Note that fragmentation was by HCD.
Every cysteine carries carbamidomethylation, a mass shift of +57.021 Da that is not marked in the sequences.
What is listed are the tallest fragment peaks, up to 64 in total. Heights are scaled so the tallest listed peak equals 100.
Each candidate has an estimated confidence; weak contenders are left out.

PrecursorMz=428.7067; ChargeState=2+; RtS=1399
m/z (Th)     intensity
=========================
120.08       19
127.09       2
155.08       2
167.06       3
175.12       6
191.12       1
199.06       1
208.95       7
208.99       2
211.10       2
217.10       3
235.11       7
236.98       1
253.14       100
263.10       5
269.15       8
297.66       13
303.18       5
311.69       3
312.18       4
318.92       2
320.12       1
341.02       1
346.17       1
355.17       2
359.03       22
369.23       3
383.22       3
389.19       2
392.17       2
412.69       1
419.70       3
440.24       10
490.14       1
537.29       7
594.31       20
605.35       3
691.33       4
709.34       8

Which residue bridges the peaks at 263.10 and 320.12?
Here the gap is 57.02, a match for glycine (G) with its residue mass of 57.02.

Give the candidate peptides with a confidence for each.
- FDGPGAHR (prob. 0.99)

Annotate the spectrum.
175.12 y(1), 312.18 y(2), 383.22 y(3), 440.24 y(4), 537.29 y(5), 269.15 y(5)^2, 594.31 y(6), 297.66 y(6)^2, 709.34 y(7), 355.17 y(7)^2, 263.10 b(2), 320.12 b(3), 691.33 y(7)-H2O, 346.17 y(7)-H2O^2, 235.11 a(2), 419.70 p-H2O^2, 127.09 internal GP-CO, 155.08 internal GP, 120.08 Imm-F

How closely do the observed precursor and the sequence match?
A theoretical m/z of 428.7067 puts the error at +0.1 ppm.

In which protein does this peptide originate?
Gastrin/cholecystokinin type B receptor (CCKBR, P32239), residues 358 to 365.

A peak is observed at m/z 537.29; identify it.
The signal at m/z 537.29 corresponds to y(5), namely the last 5 residues (PGAHR), charge 1+.